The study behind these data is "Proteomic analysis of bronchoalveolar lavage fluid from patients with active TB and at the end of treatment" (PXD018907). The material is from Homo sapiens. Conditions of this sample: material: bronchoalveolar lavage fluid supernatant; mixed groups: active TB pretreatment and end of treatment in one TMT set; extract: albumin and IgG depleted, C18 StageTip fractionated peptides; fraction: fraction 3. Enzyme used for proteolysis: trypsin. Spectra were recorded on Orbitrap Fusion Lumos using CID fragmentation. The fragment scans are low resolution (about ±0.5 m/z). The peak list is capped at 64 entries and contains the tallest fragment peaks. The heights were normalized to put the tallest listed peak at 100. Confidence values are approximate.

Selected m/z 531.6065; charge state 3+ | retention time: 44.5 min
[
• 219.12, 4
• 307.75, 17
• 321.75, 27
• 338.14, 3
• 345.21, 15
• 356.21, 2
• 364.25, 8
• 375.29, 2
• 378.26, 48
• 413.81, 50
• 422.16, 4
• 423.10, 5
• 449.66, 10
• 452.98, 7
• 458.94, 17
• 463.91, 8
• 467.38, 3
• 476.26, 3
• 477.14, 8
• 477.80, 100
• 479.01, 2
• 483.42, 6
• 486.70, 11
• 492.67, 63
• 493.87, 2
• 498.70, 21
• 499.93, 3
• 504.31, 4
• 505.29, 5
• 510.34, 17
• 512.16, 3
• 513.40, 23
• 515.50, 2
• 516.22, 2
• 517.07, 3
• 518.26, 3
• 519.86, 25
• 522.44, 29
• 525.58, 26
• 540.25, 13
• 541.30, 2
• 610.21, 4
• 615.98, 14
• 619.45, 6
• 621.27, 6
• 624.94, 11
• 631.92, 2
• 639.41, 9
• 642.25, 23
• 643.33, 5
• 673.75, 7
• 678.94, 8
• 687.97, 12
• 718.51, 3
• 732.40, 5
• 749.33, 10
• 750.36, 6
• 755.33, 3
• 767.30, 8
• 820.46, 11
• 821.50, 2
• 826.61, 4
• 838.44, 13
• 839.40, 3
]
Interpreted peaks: 219.12 -> y2 | 356.21 -> y3 | 540.25 -> y5 | 639.41 -> y6 | 838.44 -> y8 | 476.26 -> y9 2+ | 624.94 -> y11 2+ | 345.21 -> b1 | 505.29 -> b2 | 642.25 -> b3 | 321.75 -> b3 2+ | 755.33 -> b4 | 378.26 -> b4 2+ | 413.81 -> b5 2+ | 477.80 -> b6 2+ | 619.45 -> b9 2+ | 687.97 -> b10 2+ | 458.94 -> b10 3+ | 492.67 -> b11 3+ | 338.14 -> y3-H2O | 820.46 -> y8-H2O | 615.98 -> y11-H2O 2+ | 525.58 -> precursor-H2O 3+ | 541.30 -> y5 isotope | 643.33 -> b3 isotope | 821.50 -> y8-H2O isotope | 839.40 -> y8 isotope
Sequence: [+229.1629]-DC[+57.0215]HLAQVPSHTV (99%)
Elemental formula: C65[13C]4H110N19[15N]O21S
Precursor error: -0.2 ppm
Matched intensity: 63%
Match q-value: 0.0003
Protein: Serotransferrin (TF, P02787)
Location: 259-270
Protein's organism: Homo sapiens
Precursor neutral mass: 1591.798 Da
Stretches of unproven order: P8-S9